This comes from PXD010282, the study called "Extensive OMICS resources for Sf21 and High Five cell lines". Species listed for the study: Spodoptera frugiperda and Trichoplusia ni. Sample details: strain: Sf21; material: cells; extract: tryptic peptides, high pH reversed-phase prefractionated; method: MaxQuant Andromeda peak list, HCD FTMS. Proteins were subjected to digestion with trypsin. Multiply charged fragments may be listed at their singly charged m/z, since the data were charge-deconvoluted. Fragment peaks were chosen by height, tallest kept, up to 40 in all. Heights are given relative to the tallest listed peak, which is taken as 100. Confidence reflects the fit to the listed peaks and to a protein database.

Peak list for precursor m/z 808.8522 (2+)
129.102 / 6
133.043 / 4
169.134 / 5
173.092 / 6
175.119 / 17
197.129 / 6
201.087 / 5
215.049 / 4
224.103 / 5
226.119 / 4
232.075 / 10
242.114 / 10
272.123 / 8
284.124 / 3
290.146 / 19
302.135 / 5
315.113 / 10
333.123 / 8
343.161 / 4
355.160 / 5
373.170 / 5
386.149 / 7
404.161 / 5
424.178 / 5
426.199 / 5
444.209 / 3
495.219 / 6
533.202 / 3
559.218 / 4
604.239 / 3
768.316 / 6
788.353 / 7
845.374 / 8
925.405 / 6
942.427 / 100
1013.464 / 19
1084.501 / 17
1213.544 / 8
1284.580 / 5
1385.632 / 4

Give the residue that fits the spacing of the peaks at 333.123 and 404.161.
The residue mass of alanine (A) is 71.037, which matches the gap of 71.038.

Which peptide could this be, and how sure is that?
AC[Carbamidomethyl]TAEAAPGPATNDDR
Confidence: 99%

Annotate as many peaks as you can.
175.119 (y1+), 290.146 (y2+), 788.353 (y7+), 845.374 (y8+), 942.427 (y9+), 1013.464 (y10+), 1084.501 (y11+), 1213.544 (y12+), 1284.580 (y13+), 1385.632 (y14+), 232.075 (b2+), 333.123 (b3+), 404.161 (b4+), 533.202 (b5+), 604.239 (b6+), 925.405 (y9-NH3+), 315.113 (b3-H2O+), 386.149 (b4-H2O+), 173.092 (internal-TA), 201.087 (internal-AE), 226.119 (internal-APG), 272.123 (internal-AEA), 284.124 (internal-TAE-H2O), 302.135 (internal-TAE), 343.161 (internal-AEAA), 373.170 (internal-TAEA), 133.043 (imm(C(cam)))

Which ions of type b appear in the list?
b2, b3, b4, b5 and b6.

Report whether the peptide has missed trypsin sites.
No site was missed.